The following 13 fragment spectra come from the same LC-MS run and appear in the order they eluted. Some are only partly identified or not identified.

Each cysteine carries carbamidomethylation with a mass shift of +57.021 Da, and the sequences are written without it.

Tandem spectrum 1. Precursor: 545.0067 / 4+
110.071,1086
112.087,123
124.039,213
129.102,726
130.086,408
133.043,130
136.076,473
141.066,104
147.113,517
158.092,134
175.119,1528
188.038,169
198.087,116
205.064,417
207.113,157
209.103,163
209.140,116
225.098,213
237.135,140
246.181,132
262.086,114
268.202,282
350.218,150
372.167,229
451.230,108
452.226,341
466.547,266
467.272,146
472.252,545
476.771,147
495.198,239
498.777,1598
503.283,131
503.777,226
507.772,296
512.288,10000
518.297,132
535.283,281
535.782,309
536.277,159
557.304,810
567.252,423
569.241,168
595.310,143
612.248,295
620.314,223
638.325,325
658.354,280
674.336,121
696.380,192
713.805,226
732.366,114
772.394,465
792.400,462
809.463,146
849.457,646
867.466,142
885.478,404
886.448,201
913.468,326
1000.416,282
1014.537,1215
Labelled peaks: y1 +R = 175.119, y3 +YN = 452.226, y4 +D = 567.252, y8 = 1000.416, y9++ +H = 569.241, y12++ +TTS = 713.805, b3 +LVH = 350.218, b7 = 638.325, b14+++ = 451.230, y1-NH3 = 158.092, b7-H2O = 620.314, Imm-H = 110.071, Imm-R-NH3 = 112.087, Imm-C(cam) = 133.043, Imm-Y = 136.076
Rank 1: LVHSGGSITTSHSSCVDYNR, strong
Precursor error: +0.4 ppm
Share of listed intensity explained: 19%

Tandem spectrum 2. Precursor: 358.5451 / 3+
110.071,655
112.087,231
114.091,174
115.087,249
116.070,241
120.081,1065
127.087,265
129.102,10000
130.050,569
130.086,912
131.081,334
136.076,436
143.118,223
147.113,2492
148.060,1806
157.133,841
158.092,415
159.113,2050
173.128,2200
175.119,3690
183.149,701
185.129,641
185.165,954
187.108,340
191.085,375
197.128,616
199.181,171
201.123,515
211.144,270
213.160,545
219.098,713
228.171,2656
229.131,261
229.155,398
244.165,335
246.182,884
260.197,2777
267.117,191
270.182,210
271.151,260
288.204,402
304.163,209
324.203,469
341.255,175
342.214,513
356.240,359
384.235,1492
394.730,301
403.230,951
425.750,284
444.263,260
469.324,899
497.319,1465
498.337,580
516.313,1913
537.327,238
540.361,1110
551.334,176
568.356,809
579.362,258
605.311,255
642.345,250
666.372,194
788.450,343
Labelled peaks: y1 +K = 147.113, y2 +V = 246.182, y7 = 788.450, y7++ = 394.730, y8++ +V = 444.263, b2 +SV = 187.108, y1-H2O = 129.102, y1-NH3 = 130.086, y2-H2O = 228.171, y2-NH3 = 229.155, a2 = 159.113
Rank 1: SVVGDKLEVK, strong
Precursor error: +0.6 ppm
Share of listed intensity explained: 36%

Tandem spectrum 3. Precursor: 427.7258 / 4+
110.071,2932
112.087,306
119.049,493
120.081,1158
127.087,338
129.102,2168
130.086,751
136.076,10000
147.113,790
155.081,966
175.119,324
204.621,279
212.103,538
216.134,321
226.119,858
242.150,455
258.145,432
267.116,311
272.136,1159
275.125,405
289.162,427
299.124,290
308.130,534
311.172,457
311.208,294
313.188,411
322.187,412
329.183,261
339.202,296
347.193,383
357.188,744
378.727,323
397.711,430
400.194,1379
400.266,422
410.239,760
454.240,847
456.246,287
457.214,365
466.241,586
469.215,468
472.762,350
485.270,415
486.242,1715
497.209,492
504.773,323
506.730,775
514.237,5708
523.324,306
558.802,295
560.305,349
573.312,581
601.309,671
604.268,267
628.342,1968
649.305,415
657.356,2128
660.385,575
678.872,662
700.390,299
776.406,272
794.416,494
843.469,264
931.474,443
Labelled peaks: y1 +R = 175.119, y5 = 628.342, y7 +SK = 843.469, y8++ +T = 472.762, b3 +ARE = 357.188, b4 +P = 454.240, b5 +F = 601.309, a5 = 573.312, SKP internal = 313.188, Imm-R-NH3 = 112.087, Imm-F = 120.081, Imm-Y = 136.076
Rank 1: AREPFYTSKPNLER, very strong
Precursor error: +0.0 ppm
Share of listed intensity explained: 32%
Likely co-fragmented peptide: RDQNYPGAIAIHHPNVAEK, charge 5, m/z 426.82; its peaks: y1 = 147.113, b2 = 272.136, y3 = 347.193, b3 = 400.194, b4 = 514.237, y5 = 560.305, y6 = 657.356, y7 = 794.416, y8 = 931.474

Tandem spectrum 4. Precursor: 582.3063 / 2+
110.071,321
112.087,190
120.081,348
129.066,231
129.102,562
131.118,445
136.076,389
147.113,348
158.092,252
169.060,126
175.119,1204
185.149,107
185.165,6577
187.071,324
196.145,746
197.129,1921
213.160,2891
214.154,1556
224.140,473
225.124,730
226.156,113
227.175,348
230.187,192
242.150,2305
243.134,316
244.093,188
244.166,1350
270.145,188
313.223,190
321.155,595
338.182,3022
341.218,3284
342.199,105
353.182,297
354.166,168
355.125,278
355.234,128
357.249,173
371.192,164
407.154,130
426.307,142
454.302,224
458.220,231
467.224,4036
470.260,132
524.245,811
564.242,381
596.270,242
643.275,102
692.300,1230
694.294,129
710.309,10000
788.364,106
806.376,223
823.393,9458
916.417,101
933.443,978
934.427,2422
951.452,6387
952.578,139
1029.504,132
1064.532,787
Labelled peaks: y1 +R = 175.119, y2 +Y = 338.182, y3 +E = 467.224, y4 +G = 524.245, y6 +EG = 710.309, y7 +I = 823.393, y8 +Q = 951.452, y9 +L = 1064.532, b2 +VL = 213.160, b3 +Q = 341.218, b4 +I = 454.302, y1-NH3 = 158.092, y2-NH3 = 321.155, y5-NH3 = 564.242, y6-H2O = 692.300, y8-H2O = 933.443, y8-NH3 = 934.427, a2 = 185.165, a3 = 313.223, a4 = 426.307, EG-H2O internal = 169.060, EG internal = 187.071, LQ-CO internal = 214.154, IE-H2O internal = 225.124, LQ internal = 242.150, IE internal = 243.134, EGG internal = 244.093, QIE-H2O internal = 353.182, LQI internal = 355.234, QIE internal = 371.192, GGEY internal = 407.154, Imm-R-NH3 = 112.087, Imm-Y = 136.076
Rank 1: VLQIEGGEYR, very strong
Precursor error: -0.2 ppm
Share of listed intensity explained: 86%

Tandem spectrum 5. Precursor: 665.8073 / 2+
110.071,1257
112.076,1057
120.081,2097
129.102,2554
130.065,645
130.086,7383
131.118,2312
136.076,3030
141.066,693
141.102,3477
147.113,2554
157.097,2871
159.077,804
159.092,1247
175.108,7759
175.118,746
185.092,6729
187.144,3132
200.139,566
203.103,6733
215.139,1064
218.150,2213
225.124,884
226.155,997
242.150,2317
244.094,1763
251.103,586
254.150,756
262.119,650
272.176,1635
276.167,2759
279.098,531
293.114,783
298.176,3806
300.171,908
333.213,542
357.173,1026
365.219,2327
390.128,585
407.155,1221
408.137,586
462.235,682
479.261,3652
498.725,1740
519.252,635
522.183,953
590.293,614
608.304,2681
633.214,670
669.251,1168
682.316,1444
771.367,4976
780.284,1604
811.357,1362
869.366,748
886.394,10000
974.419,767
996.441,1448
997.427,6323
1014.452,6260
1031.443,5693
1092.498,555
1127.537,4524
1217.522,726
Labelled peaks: y1 +R = 175.118, y2 +T = 276.167, y5 +AGD = 519.252, y6 +Y = 682.316, y7 +E = 811.357, y8 +Y = 974.419, y9 +G = 1031.443, y10 +W = 1217.522, b2 +IW = 300.171, a2 = 272.176, Imm-Y = 136.076, Imm-W = 159.092
Rank 1: IWGYEYAGDTR, strong
Precursor error: +0.8 ppm
Share of listed intensity explained: 14%

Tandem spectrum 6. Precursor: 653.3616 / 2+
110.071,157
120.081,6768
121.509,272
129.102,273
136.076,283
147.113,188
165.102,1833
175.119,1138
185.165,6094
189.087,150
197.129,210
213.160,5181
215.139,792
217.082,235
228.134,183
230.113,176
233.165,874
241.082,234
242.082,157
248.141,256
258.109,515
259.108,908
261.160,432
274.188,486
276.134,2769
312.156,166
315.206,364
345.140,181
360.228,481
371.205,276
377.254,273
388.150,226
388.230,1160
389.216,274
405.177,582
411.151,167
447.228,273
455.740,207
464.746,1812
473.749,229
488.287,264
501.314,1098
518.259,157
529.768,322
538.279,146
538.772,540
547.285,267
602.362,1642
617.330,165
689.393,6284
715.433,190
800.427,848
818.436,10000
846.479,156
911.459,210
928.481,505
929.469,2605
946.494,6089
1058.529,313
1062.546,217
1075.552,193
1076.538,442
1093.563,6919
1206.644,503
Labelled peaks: y1 +R = 175.119, y2 +V = 274.188, y3 +N = 388.230, y4 +L = 501.314, y5 +T = 602.362, y6 +S = 689.393, y7 +E = 818.436, y8 +Q = 946.494, y8++ = 473.749, y9 +F = 1093.563, y9++ = 547.285, y10 +L = 1206.644, b2 +VL = 213.160, b3 +F = 360.228, b4 +Q = 488.287, b5 +E = 617.330, y3-NH3 = 371.205, y7-H2O = 800.427, y8-H2O = 928.481, y8-NH3 = 929.469, y8-H2O++ = 464.746, y9-H2O = 1075.552, y9-NH3 = 1076.538, y9-H2O++ = 538.279, y9-NH3++ = 538.772, a2 = 185.165, ST internal = 189.087, TL-H2O internal = 197.129, TL internal = 215.139, ES internal = 217.082, LN internal = 228.134, QE-CO internal = 230.113, LF-CO internal = 233.165, FQ-CO internal = 248.141, QE internal = 258.109, LF internal = 261.160, FQ internal = 276.134, QES internal = 345.140, LFQ internal = 389.216, FQE internal = 405.177, LFQE internal = 518.259, Imm-F = 120.081
Rank 1: VLFQESTLNVR, very strong
Precursor error: -0.2 ppm
Share of listed intensity explained: 90%

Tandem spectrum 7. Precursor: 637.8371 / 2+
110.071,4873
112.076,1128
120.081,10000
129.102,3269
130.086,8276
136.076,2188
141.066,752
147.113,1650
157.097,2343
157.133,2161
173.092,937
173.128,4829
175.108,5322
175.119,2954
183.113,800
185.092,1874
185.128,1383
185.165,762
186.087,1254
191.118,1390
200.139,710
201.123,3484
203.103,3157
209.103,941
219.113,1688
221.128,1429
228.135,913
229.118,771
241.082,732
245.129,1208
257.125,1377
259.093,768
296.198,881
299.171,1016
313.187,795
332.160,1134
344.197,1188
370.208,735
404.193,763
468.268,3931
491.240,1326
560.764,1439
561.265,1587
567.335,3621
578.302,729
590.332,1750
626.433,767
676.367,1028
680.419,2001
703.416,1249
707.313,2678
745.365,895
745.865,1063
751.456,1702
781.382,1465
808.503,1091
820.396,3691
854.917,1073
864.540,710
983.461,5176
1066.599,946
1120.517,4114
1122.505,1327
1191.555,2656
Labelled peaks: y1 +K = 147.113, y5 = 590.332, y6 +I = 703.416, y1-H2O = 129.102, y1-NH3 = 130.086, a2 = 173.092
Rank 1: EAEELIAQIMK, strong
Precursor error: +0.7 ppm
Share of listed intensity explained: 13%
Likely co-fragmented peptide: TTFAANLAHYLSEQGMR, charge 3, m/z 637.31; its peaks: y1 = 175.119, b2 = 203.103, y4 = 491.240, y6 = 707.313, y7 = 820.396, y8 = 983.461, y9 = 1120.517, y10 = 1191.555

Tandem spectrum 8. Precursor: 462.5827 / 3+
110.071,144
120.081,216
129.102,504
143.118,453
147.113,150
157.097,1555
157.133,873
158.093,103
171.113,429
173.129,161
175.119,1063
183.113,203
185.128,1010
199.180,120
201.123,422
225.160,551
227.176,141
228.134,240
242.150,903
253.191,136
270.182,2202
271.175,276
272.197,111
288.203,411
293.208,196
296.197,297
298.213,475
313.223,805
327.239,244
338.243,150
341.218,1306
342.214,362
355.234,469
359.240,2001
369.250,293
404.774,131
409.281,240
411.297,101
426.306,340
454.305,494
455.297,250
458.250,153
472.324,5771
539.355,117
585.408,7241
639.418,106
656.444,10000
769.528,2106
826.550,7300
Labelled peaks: y1 +K = 147.113, y7++ = 458.250, y1-H2O = 129.102, a2 = 201.123, Imm-H = 110.071, Imm-F = 120.081
Rank 1: DLEIHFLELEK, weak
Likely co-fragmented peptide: VGLAILAIR, charge 2, m/z 463.31; its peaks: b2 = 157.097, y1 = 175.119, b3 = 270.182, y2 = 288.203, b4 = 341.218, y3 = 359.240, b5 = 454.305, y4 = 472.324, y5 = 585.408, y6 = 656.444, y7 = 769.528, y8 = 826.550

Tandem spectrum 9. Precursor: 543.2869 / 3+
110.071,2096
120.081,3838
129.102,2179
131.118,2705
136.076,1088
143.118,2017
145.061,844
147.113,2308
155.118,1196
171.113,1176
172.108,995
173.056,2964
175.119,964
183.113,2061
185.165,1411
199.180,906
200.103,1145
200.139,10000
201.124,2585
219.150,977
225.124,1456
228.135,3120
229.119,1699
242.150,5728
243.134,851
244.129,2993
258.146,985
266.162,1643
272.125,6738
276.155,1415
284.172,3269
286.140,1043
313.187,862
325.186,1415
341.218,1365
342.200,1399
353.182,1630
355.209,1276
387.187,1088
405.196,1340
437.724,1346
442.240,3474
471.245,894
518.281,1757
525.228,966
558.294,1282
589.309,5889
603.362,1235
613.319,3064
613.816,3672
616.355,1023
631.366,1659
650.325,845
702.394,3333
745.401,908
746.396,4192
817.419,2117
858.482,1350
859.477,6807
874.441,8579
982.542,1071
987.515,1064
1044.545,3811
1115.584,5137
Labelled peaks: y1 +K = 147.113, y2 +H = 284.172, y3 +A = 355.209, y4 +S = 442.240, y5 +F = 589.309, y6 +I = 702.394, y7 +D = 817.419, y8 +G = 874.441, y8++ = 437.724, y10 +GL = 1044.545, y11 +A = 1115.584, y11++ = 558.294, b2 +DG = 173.056, b3 +V = 272.125, y1-H2O = 129.102, y2-H2O = 266.162, y12-H2O++ = 613.319, y12-NH3++ = 613.816, a2 = 145.061, a3 = 244.129, GL-CO internal = 143.118, GL internal = 171.113, QA-CO internal = 172.108, QA internal = 200.103, DI-CO internal = 201.124, GLG internal = 228.135, DI internal = 229.119, LQ internal = 242.150, LGD internal = 286.140, LQA internal = 313.187, VLQ internal = 341.218, Imm-H = 110.071, Imm-F = 120.081
Rank 1: DGVLQAGLGDIFSAHK, very strong
Precursor error: +1.4 ppm
Share of listed intensity explained: 62%

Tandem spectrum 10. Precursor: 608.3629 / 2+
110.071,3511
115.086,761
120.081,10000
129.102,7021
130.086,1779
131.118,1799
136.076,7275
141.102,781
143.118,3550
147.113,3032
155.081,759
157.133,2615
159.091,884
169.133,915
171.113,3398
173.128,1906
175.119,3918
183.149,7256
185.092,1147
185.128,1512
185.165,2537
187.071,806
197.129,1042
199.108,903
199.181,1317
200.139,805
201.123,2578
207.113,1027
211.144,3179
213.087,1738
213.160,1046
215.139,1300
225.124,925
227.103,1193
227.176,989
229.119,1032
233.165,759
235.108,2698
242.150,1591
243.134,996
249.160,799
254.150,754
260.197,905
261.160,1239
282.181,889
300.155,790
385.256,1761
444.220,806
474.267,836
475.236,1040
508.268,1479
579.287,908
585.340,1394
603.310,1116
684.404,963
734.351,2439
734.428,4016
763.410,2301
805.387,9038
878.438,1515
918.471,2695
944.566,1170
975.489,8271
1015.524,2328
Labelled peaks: y1 +K = 147.113, y2 +L = 260.197, y6 = 734.428, y8 +PI = 944.566, b2 +VA = 171.113, y1-H2O = 129.102, y1-NH3 = 130.086, b3-H2O = 254.150, a2 = 143.118, PMFV internal = 475.236, Imm-F = 120.081
Rank 1: VATPIPMFVLK, very strong
Precursor error: +1.3 ppm
Share of listed intensity explained: 26%

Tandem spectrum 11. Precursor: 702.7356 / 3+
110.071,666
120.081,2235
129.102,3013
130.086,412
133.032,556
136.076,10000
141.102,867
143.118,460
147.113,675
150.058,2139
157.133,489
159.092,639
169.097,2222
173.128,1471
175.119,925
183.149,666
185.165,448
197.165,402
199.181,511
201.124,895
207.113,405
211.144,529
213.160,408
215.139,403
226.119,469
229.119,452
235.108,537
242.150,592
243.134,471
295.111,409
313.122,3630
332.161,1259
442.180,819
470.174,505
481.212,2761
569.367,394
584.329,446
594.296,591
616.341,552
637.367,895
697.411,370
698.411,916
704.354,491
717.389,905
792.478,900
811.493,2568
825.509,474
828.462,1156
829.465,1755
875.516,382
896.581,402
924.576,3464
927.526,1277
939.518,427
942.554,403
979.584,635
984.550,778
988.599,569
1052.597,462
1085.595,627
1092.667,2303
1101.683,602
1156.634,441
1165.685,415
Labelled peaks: y1 +R = 175.119, y6 = 616.341, y7 +T = 717.389, y9 +PL = 927.526, y10 +G = 984.550, y11 +T = 1085.595, y12 +A = 1156.634, b2 +SL = 201.124, a2 = 173.128
Rank 1: SLPQAGIAVIATGPLTAEGLAR, strong
Precursor error: +0.2 ppm
Share of listed intensity explained: 11%

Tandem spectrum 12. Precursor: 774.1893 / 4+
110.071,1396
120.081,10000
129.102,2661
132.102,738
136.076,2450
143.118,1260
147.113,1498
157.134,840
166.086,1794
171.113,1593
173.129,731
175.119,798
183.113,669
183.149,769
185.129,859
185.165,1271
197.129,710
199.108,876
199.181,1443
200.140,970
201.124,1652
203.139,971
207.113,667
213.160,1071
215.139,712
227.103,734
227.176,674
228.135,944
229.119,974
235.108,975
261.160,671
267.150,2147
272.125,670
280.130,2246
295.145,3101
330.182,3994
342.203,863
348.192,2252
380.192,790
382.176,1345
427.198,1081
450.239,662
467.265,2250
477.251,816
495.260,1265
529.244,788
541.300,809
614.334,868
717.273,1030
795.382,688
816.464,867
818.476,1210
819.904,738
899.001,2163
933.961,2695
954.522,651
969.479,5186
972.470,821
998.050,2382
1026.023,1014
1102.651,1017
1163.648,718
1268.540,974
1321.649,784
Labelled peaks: y1 +K = 147.113, y10 = 1102.651, y16++ = 899.001, y18++ +PT = 998.050, b2 +QV = 228.135, b7 = 816.464, y1-H2O = 129.102, a2 = 200.140, Imm-H = 110.071, Imm-F = 120.081, Imm-Y = 136.076
Rank 1: QVLIYQALGLPTPEFAHISLILNTEGKK, weak

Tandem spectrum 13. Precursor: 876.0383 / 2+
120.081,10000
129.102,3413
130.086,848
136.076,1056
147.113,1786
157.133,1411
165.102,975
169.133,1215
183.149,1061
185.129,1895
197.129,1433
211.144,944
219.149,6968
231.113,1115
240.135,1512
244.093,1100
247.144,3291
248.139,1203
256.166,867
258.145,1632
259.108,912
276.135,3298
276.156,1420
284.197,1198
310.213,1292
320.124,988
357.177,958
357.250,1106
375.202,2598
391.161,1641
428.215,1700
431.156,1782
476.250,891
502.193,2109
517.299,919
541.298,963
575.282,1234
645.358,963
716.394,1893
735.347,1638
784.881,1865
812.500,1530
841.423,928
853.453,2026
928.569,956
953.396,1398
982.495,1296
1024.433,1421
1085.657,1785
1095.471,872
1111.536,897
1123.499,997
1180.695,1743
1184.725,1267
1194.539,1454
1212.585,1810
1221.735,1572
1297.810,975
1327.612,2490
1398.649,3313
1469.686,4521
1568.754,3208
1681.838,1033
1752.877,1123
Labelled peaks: y1 +K = 147.113, y3 +PL = 357.250, y10 = 1085.657, y11 +V = 1184.725, y12 +L = 1297.810, b2 +EK = 258.145, b11 = 1180.695, y1-H2O = 129.102, y1-NH3 = 130.086, b2-H2O = 240.135
Rank 1: EKPVLVSLINSLTPLK, strong
Precursor error: +0.9 ppm
Share of listed intensity explained: 14%

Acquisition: The peptides result from digestion with trypsin. These are HCD spectra acquired on Orbitrap Exploris 480.